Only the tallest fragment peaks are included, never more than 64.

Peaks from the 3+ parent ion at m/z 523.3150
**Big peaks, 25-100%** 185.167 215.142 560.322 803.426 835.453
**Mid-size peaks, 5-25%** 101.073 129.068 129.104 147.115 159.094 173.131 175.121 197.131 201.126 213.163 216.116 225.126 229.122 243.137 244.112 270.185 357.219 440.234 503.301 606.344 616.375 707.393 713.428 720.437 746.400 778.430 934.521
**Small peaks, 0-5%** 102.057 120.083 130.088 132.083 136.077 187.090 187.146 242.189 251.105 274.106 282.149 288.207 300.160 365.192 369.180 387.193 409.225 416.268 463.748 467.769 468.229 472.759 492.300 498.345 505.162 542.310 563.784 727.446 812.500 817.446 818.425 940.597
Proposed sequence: GAGDTIIKVPPGTTIK (90%)
Chemical formula: C70H122N18O22; Calculated monoisotopic mass: 1566.8981 Da; Matched intensity: 14%; Measured neutral mass: 1566.923 Da; Stretches of unproven order: G1-A2, G3-I7, P11-I15
Labelled peaks: 147.115 is y1 +K | 616.375 is y6 | 713.428 is y7 +P | 357.219 is y7²⁺ | 812.500 is y8 +V | 940.597 is y9 +K | 720.437 is y14²⁺ | 129.068 is b2 +GA | 129.104 is y1-H2O | 130.088 is y1-NH3 | 242.189 is y2-H2O | 101.073 is a2
Likely interfering peptide: LVGATNGFIR/2 at m/z 524.31, with 175.121 is y1 | 213.163 is b2 | 270.185 is b3 | 288.207 is y2 | 492.300 is y4 | 606.344 is y5 | 707.393 is y6 | 778.430 is y7 | 835.453 is y8 | 934.521 is y9

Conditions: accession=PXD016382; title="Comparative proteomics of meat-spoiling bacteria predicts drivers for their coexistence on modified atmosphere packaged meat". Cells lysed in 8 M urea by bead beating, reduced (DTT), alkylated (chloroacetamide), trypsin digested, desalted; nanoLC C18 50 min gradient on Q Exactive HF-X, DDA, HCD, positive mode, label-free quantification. Proteins were cut into peptides with trypsin. Peptides were fragmented with HCD and the spectra were recorded on Q Exactive HF-X.